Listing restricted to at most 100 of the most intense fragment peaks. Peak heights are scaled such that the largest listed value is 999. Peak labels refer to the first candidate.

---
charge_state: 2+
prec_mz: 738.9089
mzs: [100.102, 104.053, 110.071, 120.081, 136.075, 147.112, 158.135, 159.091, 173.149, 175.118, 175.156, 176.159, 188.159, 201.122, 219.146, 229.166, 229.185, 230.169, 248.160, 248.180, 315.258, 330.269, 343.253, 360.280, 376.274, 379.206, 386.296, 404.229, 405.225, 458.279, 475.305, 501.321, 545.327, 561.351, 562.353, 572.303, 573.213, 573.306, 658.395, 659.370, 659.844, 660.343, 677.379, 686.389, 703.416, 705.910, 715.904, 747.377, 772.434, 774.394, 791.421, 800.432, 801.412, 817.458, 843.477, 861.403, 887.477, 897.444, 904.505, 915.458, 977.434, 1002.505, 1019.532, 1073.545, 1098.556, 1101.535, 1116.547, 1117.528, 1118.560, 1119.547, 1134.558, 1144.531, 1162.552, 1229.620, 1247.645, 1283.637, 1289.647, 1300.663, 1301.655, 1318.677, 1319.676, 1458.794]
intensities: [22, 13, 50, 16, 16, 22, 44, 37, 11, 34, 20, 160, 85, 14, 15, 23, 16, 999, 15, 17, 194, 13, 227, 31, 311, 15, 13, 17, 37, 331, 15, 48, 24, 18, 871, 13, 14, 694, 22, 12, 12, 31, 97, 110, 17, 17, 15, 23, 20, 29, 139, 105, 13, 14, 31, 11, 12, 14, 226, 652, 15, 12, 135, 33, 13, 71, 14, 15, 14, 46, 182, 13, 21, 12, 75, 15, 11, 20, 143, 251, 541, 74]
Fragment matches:
y1 +K(tmt)	376.274
y2 +W	562.353
y3 +D	677.379
y4 +N	791.421
y5 +I	904.505
y6 +D	1019.532
y7 +D	1134.558
b1 +(tmt)-I	343.253
b2 +D	458.279
b3 +D	573.306
b4 +I	686.389
b5 +N	800.432
b6 +D	915.458
b7 +W	1101.535
y2-NH3	545.327
y3-H2O	659.370
y4-NH3	774.394
y5-NH3	887.477
y6-NH3	1002.505
y7-H2O	1116.547
y7-NH3	1117.528
b6-H2O	897.444
a1	315.258
a4	658.395
a5	772.434
a7	1073.545
W immonium	159.091
whole tag	230.169
Interpretation: (tmt)-IDDINDWK(tmt)
Confidence: almost certain
Also possible: none close
Molecular formula: C61[13C]8H107N13[15N]2O20
Error: +0.4 ppm
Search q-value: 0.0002
Organism: Nematostella vectensis
Measured neutral mass: 1475.803 Da

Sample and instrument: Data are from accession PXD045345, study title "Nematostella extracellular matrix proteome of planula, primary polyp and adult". Taxon: Nematostella vectensis. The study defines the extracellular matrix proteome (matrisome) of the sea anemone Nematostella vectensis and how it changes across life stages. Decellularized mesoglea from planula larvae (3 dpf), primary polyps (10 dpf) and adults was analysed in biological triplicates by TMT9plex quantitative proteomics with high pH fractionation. Sample conditions: material: decellularized mesoglea (extracellular matrix). Protein digestion was performed with trypsin. Acquisition instrument: Q Exactive.